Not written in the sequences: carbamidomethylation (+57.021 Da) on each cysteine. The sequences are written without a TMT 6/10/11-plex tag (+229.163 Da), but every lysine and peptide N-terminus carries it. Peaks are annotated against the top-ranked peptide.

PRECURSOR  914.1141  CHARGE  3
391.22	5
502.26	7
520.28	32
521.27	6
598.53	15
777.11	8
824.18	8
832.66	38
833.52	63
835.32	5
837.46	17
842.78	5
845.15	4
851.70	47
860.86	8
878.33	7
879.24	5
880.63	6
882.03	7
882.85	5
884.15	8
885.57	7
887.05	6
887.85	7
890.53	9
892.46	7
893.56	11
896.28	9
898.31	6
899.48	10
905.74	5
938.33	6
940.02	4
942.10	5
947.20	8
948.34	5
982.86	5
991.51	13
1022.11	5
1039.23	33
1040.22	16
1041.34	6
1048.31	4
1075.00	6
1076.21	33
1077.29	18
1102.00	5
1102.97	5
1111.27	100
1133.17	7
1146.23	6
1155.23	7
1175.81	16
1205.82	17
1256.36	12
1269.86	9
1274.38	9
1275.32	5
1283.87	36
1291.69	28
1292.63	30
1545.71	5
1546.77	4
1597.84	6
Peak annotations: y(7) 845.15, y(8) 942.10, y(9) 1039.23, y(14)²⁺ 832.66, y(19)²⁺ 1075.00, y(21)²⁺ 1205.82, b(5) 777.11, b(7) 947.20, b(8) 1076.21, b(9) 1133.17, b(12) 1545.71, b(13)²⁺ 851.70, b(14)²⁺ 899.48, b(18)²⁺ 1111.27, b(19)²⁺ 1175.81, b(21)²⁺ 1283.87, b(18)-H2O²⁺ 1102.00, b(21)-H2O²⁺ 1274.38, a(8) 1048.31, y(9)²⁺ or y(4) 520.28, y(15)³⁺ or y(10)²⁺ 598.53, y(9) 13C 1040.22, b(8) 13C 1077.29, b(12) 13C 1546.77
Possible identities: {"TTCGQGLEGPWERPPPLDESER": "99%"}
Modified residues: only the fixed ones
Calculated mass: 2739.3125 Da
Precursor error: +2.9 ppm
Share of listed intensity explained: 55%
Bond coverage: 13 of 21
Precursor neutral mass: 2739.320 Da

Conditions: The sample was sourced from Homo sapiens. The study tests whether modulating Wnt signalling (WNT3A, WNT4, WNT5A, WNT5B, WNT5A plus WNT5B, or the tankyrase inhibitor G007-LK) helps hiPSC-derived stage 7 insulin-producing cells mature toward adult human islets. Cells from three hiPSC lines at stages S6, S7 day 7, S7 day 14 and Wnt-modulated S7 cells, together with pooled adult human islets, were compared by TMT 11-plex global proteomics. Each LC-MS run is one basic-pH fraction of a multiplexed pool, so each run holds all conditions. Experimental condition: run type: fraction series; material: hiPSC-derived pancreatic endocrine cells and adult pancreatic islets (mixed in TMT pool); extract: basic pH reversed-phase peptide fraction. Proteolytic enzyme: trypsin. Fragmentation was carried out by CID, with Orbitrap Fusion as the instrument. Fragment m/z values are accurate only to about 0.5.